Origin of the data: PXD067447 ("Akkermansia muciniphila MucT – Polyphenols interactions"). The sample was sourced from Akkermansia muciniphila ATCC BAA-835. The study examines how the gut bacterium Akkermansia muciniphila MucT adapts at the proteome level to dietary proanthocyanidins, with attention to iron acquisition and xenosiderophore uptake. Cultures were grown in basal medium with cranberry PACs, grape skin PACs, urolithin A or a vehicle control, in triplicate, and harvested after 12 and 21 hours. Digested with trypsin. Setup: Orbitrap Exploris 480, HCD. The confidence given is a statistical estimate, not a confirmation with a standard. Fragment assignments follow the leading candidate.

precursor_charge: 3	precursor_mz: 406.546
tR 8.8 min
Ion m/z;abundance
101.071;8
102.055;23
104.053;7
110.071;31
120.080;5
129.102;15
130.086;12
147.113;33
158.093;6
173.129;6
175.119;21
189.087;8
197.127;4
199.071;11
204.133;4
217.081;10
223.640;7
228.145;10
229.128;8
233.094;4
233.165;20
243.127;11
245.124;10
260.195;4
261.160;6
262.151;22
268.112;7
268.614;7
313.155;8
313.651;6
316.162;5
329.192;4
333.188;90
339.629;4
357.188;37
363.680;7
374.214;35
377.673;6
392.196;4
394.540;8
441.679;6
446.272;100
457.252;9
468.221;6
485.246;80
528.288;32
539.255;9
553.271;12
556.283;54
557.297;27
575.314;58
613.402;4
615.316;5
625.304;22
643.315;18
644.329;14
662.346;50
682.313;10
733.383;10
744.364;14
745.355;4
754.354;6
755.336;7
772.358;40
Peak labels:
101.071,immonium Q
102.055,immonium E
158.093,y1-NH3
175.119,y1
189.087,internal-SE-CO
199.071,internal-SE-H2O
217.081,internal-SE
223.640,y4^2
228.145,b2
243.127,b4^2
245.124,y2-NH3
262.151,y2
313.155,b6-H2O^2
313.651,b6-NH3^2
316.162,y3-NH3
329.192,a3
333.188,y3
357.188,b3
377.673,b7-H2O^2
446.272,y4
457.252,a4
468.221,b4-NH3
485.246,b4
528.288,a5
539.255,b5-NH3
556.283,b5
575.314,y5
615.316,a6
625.304,b6-H2O
643.315,b6
662.346,y6
733.383,y7
744.364,a7
754.354,b7-H2O
755.336,b7-NH3
772.358,b7
Interpretation: RAEQASELASR
Estimated probability: 99%
Theoretical neutral mass: 1216.6160 Da | Explained intensity: 73% | Bonds covered: 9 of 10 | From protein: Uncharacterized protein (Amuc_1230, B2URH0) | Protein positions: 162-172 | Species: Akkermansia muciniphila | Neutral mass: 1216.616 Da | Residues whose order the peaks leave open: R1-A2